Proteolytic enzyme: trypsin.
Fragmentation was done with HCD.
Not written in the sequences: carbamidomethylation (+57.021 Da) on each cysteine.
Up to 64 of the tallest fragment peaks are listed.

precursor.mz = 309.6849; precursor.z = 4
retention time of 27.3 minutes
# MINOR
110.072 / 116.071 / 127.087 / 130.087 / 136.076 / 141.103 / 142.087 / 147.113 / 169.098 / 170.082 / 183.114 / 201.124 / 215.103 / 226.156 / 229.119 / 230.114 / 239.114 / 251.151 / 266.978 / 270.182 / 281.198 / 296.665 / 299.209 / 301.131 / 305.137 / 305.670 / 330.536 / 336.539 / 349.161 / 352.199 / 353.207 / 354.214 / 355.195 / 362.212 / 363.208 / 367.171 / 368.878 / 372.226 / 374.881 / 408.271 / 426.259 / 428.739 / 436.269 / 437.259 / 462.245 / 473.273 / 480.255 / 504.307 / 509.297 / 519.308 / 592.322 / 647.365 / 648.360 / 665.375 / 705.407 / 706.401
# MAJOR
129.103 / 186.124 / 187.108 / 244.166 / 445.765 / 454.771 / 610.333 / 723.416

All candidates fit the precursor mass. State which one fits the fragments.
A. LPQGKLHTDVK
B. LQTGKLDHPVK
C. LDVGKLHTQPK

LDVGKLHTQPK, candidate C. Matched ions (b and y): 2 for A, 2 for B and 14 for C.

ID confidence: secure, 99%
Marked peaks:
147.11,y1 +K
244.17,y2 +P
372.23,y3 +Q
473.27,y4 +T
610.33,y5 +H
305.67,y5^2+
723.42,y6 +L
362.21,y6^2+
426.26,y7^2+ +K
454.77,y8^2+ +G
504.31,y9^2+ +V
336.54,y9^3+
374.88,y10^3+ +D
229.12,b2 +LD
129.10,y1-H2O
130.09,y1-NH3
226.16,y2-H2O
354.21,y3-H2O
355.20,y3-NH3
592.32,y5-H2O
296.67,y5-H2O^2+
705.41,y6-H2O
353.21,y6-H2O^2+
445.77,y8-H2O^2+
201.12,a2
186.12,internal GK
187.11,internal DV-CO
215.10,internal DV
230.11,internal TQ
239.11,internal HT
251.15,internal LH
299.21,internal GKL
349.16,internal HTQ-H2O
352.20,internal LHT
367.17,internal HTQ
436.27,internal GKLH
480.26,internal LHTQ
110.07,imm. H